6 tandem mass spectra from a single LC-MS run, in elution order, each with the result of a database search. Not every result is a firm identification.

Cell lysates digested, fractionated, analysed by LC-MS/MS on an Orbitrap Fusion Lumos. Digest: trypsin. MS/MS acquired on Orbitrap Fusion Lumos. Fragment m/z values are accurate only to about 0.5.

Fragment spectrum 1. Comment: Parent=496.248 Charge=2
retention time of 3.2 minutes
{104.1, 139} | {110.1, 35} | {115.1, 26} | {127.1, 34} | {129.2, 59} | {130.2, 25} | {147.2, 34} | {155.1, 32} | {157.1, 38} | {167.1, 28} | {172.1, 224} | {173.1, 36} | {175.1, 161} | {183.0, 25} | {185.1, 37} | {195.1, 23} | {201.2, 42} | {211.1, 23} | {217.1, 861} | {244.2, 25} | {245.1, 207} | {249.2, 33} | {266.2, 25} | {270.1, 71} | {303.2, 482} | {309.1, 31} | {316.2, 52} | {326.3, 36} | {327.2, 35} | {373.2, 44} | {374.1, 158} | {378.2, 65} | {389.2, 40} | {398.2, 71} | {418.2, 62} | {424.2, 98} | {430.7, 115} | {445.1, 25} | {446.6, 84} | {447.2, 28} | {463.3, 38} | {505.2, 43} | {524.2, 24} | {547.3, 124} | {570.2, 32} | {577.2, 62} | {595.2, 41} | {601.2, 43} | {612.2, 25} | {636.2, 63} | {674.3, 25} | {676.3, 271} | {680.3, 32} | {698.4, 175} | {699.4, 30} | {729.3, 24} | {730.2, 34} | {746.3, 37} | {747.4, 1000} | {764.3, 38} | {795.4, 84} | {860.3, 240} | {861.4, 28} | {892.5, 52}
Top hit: MLAEEDKR (0.99)
Assigned peaks:
{104.1, 139} <unknown> | {110.1, 35} <unknown> | {115.1, 26} <unknown> | {127.1, 34} <unknown> | {129.2, 59} <unknown> | {130.2, 25} <unknown> | {147.2, 34} <unknown> | {155.1, 32} <unknown> | {157.1, 38} <y1-H2O> | {167.1, 28} <unknown> | {172.1, 224} <unknown> | {173.1, 36} <unknown> | {175.1, 161} <y1> | {183.0, 25} <unknown> | {185.1, 37} <unknown> | {195.1, 23} <unknown> | {201.2, 42} <unknown> | {211.1, 23} <unknown> | {217.1, 861} <a2> | {244.2, 25} <unknown> | {245.1, 207} <b2> | {249.2, 33} <unknown> | {266.2, 25} <unknown> | {270.1, 71} <unknown> | {303.2, 482} <y2> | {309.1, 31} <unknown> | {316.2, 52} <b3> | {326.3, 36} <unknown> | {327.2, 35} <unknown> | {373.2, 44} <unknown> | {374.1, 158} <y6++> | {378.2, 65} <unknown> | {389.2, 40} <unknown> | {398.2, 71} <unknown> | {418.2, 62} <y3> | {424.2, 98} <unknown> | {430.7, 115} <y7++> | {445.1, 25} <b4> | {446.6, 84} <unknown> | {447.2, 28} <unknown> | {463.3, 38} <unknown> | {505.2, 43} <unknown> | {524.2, 24} <unknown> | {547.3, 124} <y4> | {570.2, 32} <unknown> | {577.2, 62} <unknown> | {595.2, 41} <unknown> | {601.2, 43} <unknown> | {612.2, 25} <unknown> | {636.2, 63} <unknown> | {674.3, 25} <unknown> | {676.3, 271} <y5> | {680.3, 32} <unknown> | {698.4, 175} <unknown> | {699.4, 30} <unknown> | {729.3, 24} <y6-H2O> | {730.2, 34} <unknown> | {746.3, 37} <unknown> | {747.4, 1000} <y6> | {764.3, 38} <unknown> | {795.4, 84} <unknown> | {860.3, 240} <y7> | {861.4, 28} <y7 isotope> | {892.5, 52} <unknown>

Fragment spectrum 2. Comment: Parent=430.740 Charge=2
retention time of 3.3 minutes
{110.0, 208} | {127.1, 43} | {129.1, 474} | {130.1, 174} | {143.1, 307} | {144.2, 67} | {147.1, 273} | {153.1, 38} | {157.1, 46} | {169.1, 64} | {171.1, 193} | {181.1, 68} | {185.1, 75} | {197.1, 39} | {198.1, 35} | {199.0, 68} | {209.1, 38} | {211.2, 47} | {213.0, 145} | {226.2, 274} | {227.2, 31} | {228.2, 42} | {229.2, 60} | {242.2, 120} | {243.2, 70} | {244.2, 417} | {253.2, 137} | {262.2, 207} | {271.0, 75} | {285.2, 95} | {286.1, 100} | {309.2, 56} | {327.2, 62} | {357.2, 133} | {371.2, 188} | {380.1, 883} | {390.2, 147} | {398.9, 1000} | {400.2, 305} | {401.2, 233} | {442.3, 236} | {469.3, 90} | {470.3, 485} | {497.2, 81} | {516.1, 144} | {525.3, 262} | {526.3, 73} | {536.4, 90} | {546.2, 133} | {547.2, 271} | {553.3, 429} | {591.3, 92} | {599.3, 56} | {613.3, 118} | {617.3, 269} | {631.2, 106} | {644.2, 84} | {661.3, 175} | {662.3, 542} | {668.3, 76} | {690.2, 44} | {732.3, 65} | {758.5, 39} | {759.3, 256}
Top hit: KDLLEDK (0.75); alternatively KDILEDK (0.20)
Mass alone cannot separate the I and L versions.
Assigned peaks (top candidate):
{110.0, 208} <unknown> | {127.1, 43} <unknown> | {129.1, 474} <y1-H2O> | {130.1, 174} <unknown> | {143.1, 307} <unknown> | {144.2, 67} <unknown> | {147.1, 273} <y1> | {153.1, 38} <unknown> | {157.1, 46} <unknown> | {169.1, 64} <unknown> | {171.1, 193} <unknown> | {181.1, 68} <unknown> | {185.1, 75} <unknown> | {197.1, 39} <unknown> | {198.1, 35} <unknown> | {199.0, 68} <unknown> | {209.1, 38} <unknown> | {211.2, 47} <unknown> | {213.0, 145} <unknown> | {226.2, 274} <b2-H2O> | {227.2, 31} <unknown> | {228.2, 42} <unknown> | {229.2, 60} <unknown> | {242.2, 120} <unknown> | {243.2, 70} <unknown> | {244.2, 417} <b2> | {253.2, 137} <unknown> | {262.2, 207} <y2> | {271.0, 75} <unknown> | {285.2, 95} <unknown> | {286.1, 100} <unknown> | {309.2, 56} <y5++> | {327.2, 62} <unknown> | {357.2, 133} <b3> | {371.2, 188} <unknown> | {380.1, 883} <unknown> | {390.2, 147} <unknown> | {398.9, 1000} <unknown> | {400.2, 305} <unknown> | {401.2, 233} <unknown> | {442.3, 236} <a4> | {469.3, 90} <unknown> | {470.3, 485} <b4> | {497.2, 81} <unknown> | {516.1, 144} <unknown> | {525.3, 262} <unknown> | {526.3, 73} <unknown> | {536.4, 90} <unknown> | {546.2, 133} <unknown> | {547.2, 271} <unknown> | {553.3, 429} <unknown> | {591.3, 92} <unknown> | {599.3, 56} <unknown> | {613.3, 118} <unknown> | {617.3, 269} <y5> | {631.2, 106} <unknown> | {644.2, 84} <unknown> | {661.3, 175} <unknown> | {662.3, 542} <unknown> | {668.3, 76} <unknown> | {690.2, 44} <unknown> | {732.3, 65} <y6> | {758.5, 39} <unknown> | {759.3, 256} <unknown>

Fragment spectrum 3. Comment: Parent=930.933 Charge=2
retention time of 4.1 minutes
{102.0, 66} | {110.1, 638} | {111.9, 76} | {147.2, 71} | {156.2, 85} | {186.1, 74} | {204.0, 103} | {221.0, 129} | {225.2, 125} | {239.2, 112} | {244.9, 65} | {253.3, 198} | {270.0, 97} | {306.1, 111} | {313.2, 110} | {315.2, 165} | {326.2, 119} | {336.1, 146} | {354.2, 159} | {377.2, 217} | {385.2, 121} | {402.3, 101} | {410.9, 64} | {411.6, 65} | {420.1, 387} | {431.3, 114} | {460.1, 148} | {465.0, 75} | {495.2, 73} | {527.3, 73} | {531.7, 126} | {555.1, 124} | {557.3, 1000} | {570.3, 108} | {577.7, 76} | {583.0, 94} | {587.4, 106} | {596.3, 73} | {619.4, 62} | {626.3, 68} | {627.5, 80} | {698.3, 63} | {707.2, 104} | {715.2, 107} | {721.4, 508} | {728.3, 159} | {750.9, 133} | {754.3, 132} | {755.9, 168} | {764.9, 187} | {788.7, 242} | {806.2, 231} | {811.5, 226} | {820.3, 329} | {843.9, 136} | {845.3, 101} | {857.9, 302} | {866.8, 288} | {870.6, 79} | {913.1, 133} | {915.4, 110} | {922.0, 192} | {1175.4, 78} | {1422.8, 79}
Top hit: LRDGDSTSTLEEHSEGK (0.99)
Assigned peaks:
{102.0, 66} <unknown> | {110.1, 638} <imm H> | {111.9, 76} <unknown> | {147.2, 71} <y1> | {156.2, 85} <unknown> | {186.1, 74} <y2-H2O> | {204.0, 103} <y2> | {221.0, 129} <unknown> | {225.2, 125} <unknown> | {239.2, 112} <unknown> | {244.9, 65} <unknown> | {253.3, 198} <b2-NH3> | {270.0, 97} <b2> | {306.1, 111} <unknown> | {313.2, 110} <unknown> | {315.2, 165} <y3-H2O> | {326.2, 119} <unknown> | {336.1, 146} <unknown> | {354.2, 159} <unknown> | {377.2, 217} <unknown> | {385.2, 121} <b3> | {402.3, 101} <y4-H2O> | {410.9, 64} <unknown> | {411.6, 65} <unknown> | {420.1, 387} <y4> | {431.3, 114} <unknown> | {460.1, 148} <unknown> | {465.0, 75} <y8++> | {495.2, 73} <unknown> | {527.3, 73} <unknown> | {531.7, 126} <unknown> | {555.1, 124} <unknown> | {557.3, 1000} <y5 or b5> | {570.3, 108} <unknown> | {577.7, 76} <unknown> | {583.0, 94} <unknown> | {587.4, 106} <unknown> | {596.3, 73} <unknown> | {619.4, 62} <unknown> | {626.3, 68} <b6-H2O> | {627.5, 80} <b6-NH3> | {698.3, 63} <unknown> | {707.2, 104} <unknown> | {715.2, 107} <unknown> | {721.4, 508} <b13++> | {728.3, 159} <b7-NH3> | {750.9, 133} <unknown> | {754.3, 132} <unknown> | {755.9, 168} <unknown> | {764.9, 187} <b14++> | {788.7, 242} <unknown> | {806.2, 231} <unknown> | {811.5, 226} <unknown> | {820.3, 329} <b15-H2O++> | {843.9, 136} <unknown> | {845.3, 101} <unknown> | {857.9, 302} <b16++> | {866.8, 288} <unknown> | {870.6, 79} <unknown> | {913.1, 133} <unknown> | {915.4, 110} <b9-H2O> | {922.0, 192} <p-H2O++> | {1175.4, 78} <b11> | {1422.8, 79} <unknown>

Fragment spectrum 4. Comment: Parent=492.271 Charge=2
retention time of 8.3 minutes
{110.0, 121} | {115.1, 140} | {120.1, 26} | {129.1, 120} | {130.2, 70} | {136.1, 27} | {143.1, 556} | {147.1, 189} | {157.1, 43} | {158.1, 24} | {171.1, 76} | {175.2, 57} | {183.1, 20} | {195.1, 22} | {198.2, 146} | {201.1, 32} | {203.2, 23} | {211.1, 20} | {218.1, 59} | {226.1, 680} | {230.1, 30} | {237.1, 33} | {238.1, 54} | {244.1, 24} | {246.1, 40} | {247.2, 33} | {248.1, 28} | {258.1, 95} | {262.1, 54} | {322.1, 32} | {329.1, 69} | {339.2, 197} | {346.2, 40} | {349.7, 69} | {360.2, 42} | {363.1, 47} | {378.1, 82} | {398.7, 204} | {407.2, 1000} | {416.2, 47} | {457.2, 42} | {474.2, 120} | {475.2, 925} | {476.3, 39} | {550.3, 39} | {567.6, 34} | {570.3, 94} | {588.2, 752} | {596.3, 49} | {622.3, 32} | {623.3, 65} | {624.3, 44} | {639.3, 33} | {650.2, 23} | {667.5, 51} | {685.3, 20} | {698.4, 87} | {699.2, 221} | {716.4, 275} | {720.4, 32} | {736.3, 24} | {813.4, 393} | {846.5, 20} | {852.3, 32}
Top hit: GIPQLPC(cam)AK (0.99)
Assigned peaks:
{110.0, 121} <unknown> | {115.1, 140} <unknown> | {120.1, 26} <unknown> | {129.1, 120} <y1-H2O> | {130.2, 70} <unknown> | {136.1, 27} <unknown> | {143.1, 556} <a2> | {147.1, 189} <y1> | {157.1, 43} <unknown> | {158.1, 24} <unknown> | {171.1, 76} <b2> | {175.2, 57} <unknown> | {183.1, 20} <unknown> | {195.1, 22} <unknown> | {198.2, 146} <unknown> | {201.1, 32} <y2-NH3> | {203.2, 23} <unknown> | {211.1, 20} <unknown> | {218.1, 59} <y2> | {226.1, 680} <unknown> | {230.1, 30} <unknown> | {237.1, 33} <unknown> | {238.1, 54} <y4++> | {244.1, 24} <unknown> | {246.1, 40} <unknown> | {247.2, 33} <unknown> | {248.1, 28} <unknown> | {258.1, 95} <unknown> | {262.1, 54} <unknown> | {322.1, 32} <unknown> | {329.1, 69} <unknown> | {339.2, 197} <unknown> | {346.2, 40} <unknown> | {349.7, 69} <unknown> | {360.2, 42} <y3-H2O> | {363.1, 47} <unknown> | {378.1, 82} <y3> | {398.7, 204} <unknown> | {407.2, 1000} <y7++> | {416.2, 47} <unknown> | {457.2, 42} <y4-H2O> | {474.2, 120} <unknown> | {475.2, 925} <y4> | {476.3, 39} <y4 isotope> | {550.3, 39} <unknown> | {567.6, 34} <unknown> | {570.3, 94} <unknown> | {588.2, 752} <y5> | {596.3, 49} <unknown> | {622.3, 32} <unknown> | {623.3, 65} <unknown> | {624.3, 44} <unknown> | {639.3, 33} <unknown> | {650.2, 23} <unknown> | {667.5, 51} <unknown> | {685.3, 20} <unknown> | {698.4, 87} <unknown> | {699.2, 221} <y6-NH3> | {716.4, 275} <y6> | {720.4, 32} <unknown> | {736.3, 24} <unknown> | {813.4, 393} <y7> | {846.5, 20} <unknown> | {852.3, 32} <unknown>

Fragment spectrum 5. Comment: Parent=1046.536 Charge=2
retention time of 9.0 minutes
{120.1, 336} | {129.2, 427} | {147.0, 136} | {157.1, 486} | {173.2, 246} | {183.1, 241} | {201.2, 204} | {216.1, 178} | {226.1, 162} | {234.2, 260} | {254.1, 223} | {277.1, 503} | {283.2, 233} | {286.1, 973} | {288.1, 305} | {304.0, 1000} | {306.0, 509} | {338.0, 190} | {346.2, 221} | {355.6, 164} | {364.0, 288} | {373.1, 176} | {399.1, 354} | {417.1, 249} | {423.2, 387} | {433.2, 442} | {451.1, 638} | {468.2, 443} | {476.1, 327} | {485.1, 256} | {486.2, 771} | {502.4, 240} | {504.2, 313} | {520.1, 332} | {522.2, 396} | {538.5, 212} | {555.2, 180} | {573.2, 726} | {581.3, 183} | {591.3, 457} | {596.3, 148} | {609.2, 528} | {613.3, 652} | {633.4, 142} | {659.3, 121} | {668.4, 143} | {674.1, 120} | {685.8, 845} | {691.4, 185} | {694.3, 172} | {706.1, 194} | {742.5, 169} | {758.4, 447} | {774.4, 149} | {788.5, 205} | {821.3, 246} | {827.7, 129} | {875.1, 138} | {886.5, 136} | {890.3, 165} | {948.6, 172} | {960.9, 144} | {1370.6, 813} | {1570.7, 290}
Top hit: SSEFASIPANSSRPLSNISK (0.90)
Assigned peaks:
{120.1, 336} <imm F> | {129.2, 427} <unknown> | {147.0, 136} <a2 or y1> | {157.1, 486} <b2-H2O> | {173.2, 246} <unknown> | {183.1, 241} <unknown> | {201.2, 204} <unknown> | {216.1, 178} <y2-H2O> | {226.1, 162} <unknown> | {234.2, 260} <y2> | {254.1, 223} <unknown> | {277.1, 503} <unknown> | {283.2, 233} <unknown> | {286.1, 973} <b3-H2O> | {288.1, 305} <unknown> | {304.0, 1000} <b3> | {306.0, 509} <unknown> | {338.0, 190} <unknown> | {346.2, 221} <unknown> | {355.6, 164} <unknown> | {364.0, 288} <unknown> | {373.1, 176} <unknown> | {399.1, 354} <unknown> | {417.1, 249} <unknown> | {423.2, 387} <a4> | {433.2, 442} <b4-H2O> | {451.1, 638} <b4> | {468.2, 443} <unknown> | {476.1, 327} <unknown> | {485.1, 256} <unknown> | {486.2, 771} <unknown> | {502.4, 240} <unknown> | {504.2, 313} <b5-H2O> | {520.1, 332} <unknown> | {522.2, 396} <b5> | {538.5, 212} <unknown> | {555.2, 180} <unknown> | {573.2, 726} <unknown> | {581.3, 183} <a6> | {591.3, 457} <b6-H2O> | {596.3, 148} <unknown> | {609.2, 528} <b6> | {613.3, 652} <unknown> | {633.4, 142} <unknown> | {659.3, 121} <unknown> | {668.4, 143} <unknown> | {674.1, 120} <unknown> | {685.8, 845} <y13++> | {691.4, 185} <unknown> | {694.3, 172} <a7> | {706.1, 194} <unknown> | {742.5, 169} <y14++> | {758.4, 447} <y7> | {774.4, 149} <unknown> | {788.5, 205} <unknown> | {821.3, 246} <unknown> | {827.7, 129} <unknown> | {875.1, 138} <unknown> | {886.5, 136} <unknown> | {890.3, 165} <b9> | {948.6, 172} <unknown> | {960.9, 144} <unknown> | {1370.6, 813} <y13> | {1570.7, 290} <y15>

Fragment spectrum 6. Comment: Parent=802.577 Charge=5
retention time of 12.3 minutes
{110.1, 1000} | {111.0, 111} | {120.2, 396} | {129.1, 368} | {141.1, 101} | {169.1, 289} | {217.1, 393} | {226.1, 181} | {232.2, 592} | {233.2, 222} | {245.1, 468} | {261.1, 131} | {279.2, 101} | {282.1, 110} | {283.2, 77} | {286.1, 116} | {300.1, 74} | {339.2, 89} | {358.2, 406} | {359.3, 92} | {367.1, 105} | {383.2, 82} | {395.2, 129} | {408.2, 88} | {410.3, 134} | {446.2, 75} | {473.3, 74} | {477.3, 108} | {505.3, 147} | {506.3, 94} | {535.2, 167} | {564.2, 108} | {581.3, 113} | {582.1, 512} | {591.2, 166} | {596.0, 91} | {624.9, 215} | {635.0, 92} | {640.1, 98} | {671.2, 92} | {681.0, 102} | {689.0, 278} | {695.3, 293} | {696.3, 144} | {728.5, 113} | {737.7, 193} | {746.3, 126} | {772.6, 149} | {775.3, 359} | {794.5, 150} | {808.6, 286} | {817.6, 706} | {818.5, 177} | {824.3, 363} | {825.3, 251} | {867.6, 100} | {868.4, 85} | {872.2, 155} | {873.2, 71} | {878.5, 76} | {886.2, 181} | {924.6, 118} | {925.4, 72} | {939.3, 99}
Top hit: KPALTAIEGTAHGEPC(cam)HFPFLFLDKEYDEC(cam)TSDGR (0.99)
Assigned peaks:
{110.1, 1000} <imm H> | {111.0, 111} <unknown> | {120.2, 396} <imm F> | {129.1, 368} <unknown> | {141.1, 101} <unknown> | {169.1, 289} <unknown> | {217.1, 393} <unknown> | {226.1, 181} <b2> | {232.2, 592} <y2> | {233.2, 222} <unknown> | {245.1, 468} <unknown> | {261.1, 131} <unknown> | {279.2, 101} <b3-H2O> | {282.1, 110} <unknown> | {283.2, 77} <unknown> | {286.1, 116} <unknown> | {300.1, 74} <unknown> | {339.2, 89} <unknown> | {358.2, 406} <unknown> | {359.3, 92} <unknown> | {367.1, 105} <unknown> | {383.2, 82} <unknown> | {395.2, 129} <unknown> | {408.2, 88} <unknown> | {410.3, 134} <b4> | {446.2, 75} <unknown> | {473.3, 74} <unknown> | {477.3, 108} <unknown> | {505.3, 147} <unknown> | {506.3, 94} <unknown> | {535.2, 167} <y5> | {564.2, 108} <unknown> | {581.3, 113} <unknown> | {582.1, 512} <unknown> | {591.2, 166} <unknown> | {596.0, 91} <b12++> | {624.9, 215} <unknown> | {635.0, 92} <unknown> | {640.1, 98} <unknown> | {671.2, 92} <unknown> | {681.0, 102} <unknown> | {689.0, 278} <b14++> | {695.3, 293} <y6> | {696.3, 144} <y6 isotope> | {728.5, 113} <unknown> | {737.7, 193} <unknown> | {746.3, 126} <unknown> | {772.6, 149} <unknown> | {775.3, 359} <unknown> | {794.5, 150} <y13++> | {808.6, 286} <unknown> | {817.6, 706} <b16++> | {818.5, 177} <unknown> | {824.3, 363} <y7> | {825.3, 251} <unknown> | {867.6, 100} <unknown> | {868.4, 85} <unknown> | {872.2, 155} <unknown> | {873.2, 71} <unknown> | {878.5, 76} <unknown> | {886.2, 181} <b17++> | {924.6, 118} <y15++> | {925.4, 72} <unknown> | {939.3, 99} <y8>